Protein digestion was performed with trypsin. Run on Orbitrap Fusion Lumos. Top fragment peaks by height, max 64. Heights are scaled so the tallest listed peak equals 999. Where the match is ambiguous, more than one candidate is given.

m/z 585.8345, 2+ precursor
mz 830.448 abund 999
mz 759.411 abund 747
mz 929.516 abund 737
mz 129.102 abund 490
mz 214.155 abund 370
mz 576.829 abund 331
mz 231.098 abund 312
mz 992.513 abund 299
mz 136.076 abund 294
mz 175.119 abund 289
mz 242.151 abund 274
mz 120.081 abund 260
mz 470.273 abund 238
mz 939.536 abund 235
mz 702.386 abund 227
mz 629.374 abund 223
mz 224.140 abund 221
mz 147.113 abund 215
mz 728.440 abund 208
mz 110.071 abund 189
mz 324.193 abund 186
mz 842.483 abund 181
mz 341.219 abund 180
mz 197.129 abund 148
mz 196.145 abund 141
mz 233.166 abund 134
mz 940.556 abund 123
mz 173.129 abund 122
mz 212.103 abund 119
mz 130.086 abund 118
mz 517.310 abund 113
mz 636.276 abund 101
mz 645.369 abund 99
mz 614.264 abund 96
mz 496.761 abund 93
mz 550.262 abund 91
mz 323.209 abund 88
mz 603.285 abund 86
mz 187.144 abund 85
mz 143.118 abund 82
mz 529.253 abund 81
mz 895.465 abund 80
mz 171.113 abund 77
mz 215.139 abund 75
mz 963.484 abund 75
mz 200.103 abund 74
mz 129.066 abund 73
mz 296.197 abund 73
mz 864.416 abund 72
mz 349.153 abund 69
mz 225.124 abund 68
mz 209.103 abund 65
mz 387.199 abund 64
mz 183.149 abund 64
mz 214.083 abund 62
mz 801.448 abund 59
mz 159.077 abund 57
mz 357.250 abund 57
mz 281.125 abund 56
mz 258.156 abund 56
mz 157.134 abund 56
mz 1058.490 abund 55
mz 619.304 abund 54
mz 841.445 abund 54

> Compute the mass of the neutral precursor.
The m/z less the proton mass (1.00728), all multiplied by 2, is 1169.654 Da.

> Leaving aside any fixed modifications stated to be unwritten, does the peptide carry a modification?
The answer is no.

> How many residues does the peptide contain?
Peptide length = 13 residues.

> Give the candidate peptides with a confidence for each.
QLVAGGGAGVVSR
Probability: 0.99
Close rivals: -

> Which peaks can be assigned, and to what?
175.119,y1
517.310,y5
645.369,y7
702.386,y8
759.411,y9
830.448,y10
929.516,y11
242.151,b2
341.219,b3
224.140,b2-H2O
225.124,b2-NH3
323.209,b3-H2O
324.193,b3-NH3
214.155,a2
576.829,p-H2O(2+)
129.066,internal AG
143.118,internal VA-CO
171.113,internal VA

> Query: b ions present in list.
b2 and b3.